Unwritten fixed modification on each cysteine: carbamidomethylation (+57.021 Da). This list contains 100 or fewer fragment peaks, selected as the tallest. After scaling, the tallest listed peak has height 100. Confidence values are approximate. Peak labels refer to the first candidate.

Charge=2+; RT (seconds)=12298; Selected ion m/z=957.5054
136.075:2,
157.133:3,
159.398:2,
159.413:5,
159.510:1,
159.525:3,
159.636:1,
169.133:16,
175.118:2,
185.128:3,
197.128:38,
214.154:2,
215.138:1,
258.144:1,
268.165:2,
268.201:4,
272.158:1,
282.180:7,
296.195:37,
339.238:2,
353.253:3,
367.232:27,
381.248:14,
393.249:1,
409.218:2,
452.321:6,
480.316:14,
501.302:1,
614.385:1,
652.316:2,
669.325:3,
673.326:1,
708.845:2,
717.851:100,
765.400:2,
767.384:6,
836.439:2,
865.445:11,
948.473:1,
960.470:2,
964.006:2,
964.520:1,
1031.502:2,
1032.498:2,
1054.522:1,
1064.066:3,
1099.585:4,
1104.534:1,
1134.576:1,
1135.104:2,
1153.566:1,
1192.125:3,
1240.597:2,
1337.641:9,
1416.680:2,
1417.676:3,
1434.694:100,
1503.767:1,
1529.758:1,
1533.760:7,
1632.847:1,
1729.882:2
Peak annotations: 1434.694 y13, 717.851 y13++, 197.128 internal PV, 296.195 internal PVV, 169.133 internal PV-CO, 381.248 b4, 480.316 b5, 865.445 y16++, 1337.641 y12, 282.180 b3, 1533.760 y14, 452.321 a5, 767.384 y14++, 669.325 y12++, 157.133 a2, 353.253 a4, 1417.676 y13-NH3, 185.128 b2, 1416.680 y13-H2O, 708.845 y13-H2O++, 175.118 y1, 1240.597 y11, 836.439 y7, 652.316 y5, 1729.882 y16, 765.400 y6, 409.218 y3, 393.249 internal PVVP, 1153.566 y10
Hits:
#1 AIPVVPPSSTEALGWSFR (prob. 0.99)
PTMs: none | Calculated monoisotopic mass: 1913.0047 Da | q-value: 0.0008 | Precursor neutral mass: 1912.996 Da | Residues the ladder does not order: A1-I2, S9-E11, G14-W15, S16-F17

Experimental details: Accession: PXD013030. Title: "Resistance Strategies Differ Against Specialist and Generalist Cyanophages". The protease used was trypsin. Mass spectrometer Q Exactive, fragmentation HCD.